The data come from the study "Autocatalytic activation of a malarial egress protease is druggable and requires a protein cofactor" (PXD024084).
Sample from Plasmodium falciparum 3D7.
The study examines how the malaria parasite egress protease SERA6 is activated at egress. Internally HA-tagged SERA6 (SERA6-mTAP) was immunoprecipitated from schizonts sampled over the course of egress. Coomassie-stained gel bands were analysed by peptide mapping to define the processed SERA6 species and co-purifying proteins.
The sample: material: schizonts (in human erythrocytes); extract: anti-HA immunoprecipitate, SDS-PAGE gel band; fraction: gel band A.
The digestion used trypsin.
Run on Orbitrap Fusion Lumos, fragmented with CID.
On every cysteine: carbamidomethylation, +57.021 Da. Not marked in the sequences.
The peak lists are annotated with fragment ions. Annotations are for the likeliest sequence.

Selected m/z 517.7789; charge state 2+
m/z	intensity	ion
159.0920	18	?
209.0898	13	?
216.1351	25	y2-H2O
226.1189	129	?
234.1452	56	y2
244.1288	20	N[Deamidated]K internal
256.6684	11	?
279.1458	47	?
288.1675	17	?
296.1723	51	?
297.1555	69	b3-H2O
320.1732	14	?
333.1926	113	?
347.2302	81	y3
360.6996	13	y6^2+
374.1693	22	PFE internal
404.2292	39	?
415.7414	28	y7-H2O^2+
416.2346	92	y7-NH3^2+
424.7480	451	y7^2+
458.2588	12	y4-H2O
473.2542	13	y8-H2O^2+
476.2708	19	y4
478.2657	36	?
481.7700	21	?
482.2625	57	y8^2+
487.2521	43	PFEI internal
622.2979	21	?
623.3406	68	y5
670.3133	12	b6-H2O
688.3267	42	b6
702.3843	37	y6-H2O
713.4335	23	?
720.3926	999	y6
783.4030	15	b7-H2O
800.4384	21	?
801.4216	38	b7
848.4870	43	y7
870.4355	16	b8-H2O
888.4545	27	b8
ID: AN[Deamidated]KPFEISK, 99%
Molecular formula: C47H75N11O15; Monoisotopic mass: 1033.5444 Da; Precursor mass error: -1.1 ppm; Explained intensity: 80%; Protein: Serine-repeat antigen protein 6 (SERA6, Q9TY96); Protein positions: 395-403; Observed mass: 1033.543 Da; Order not fixed by the main ion series: none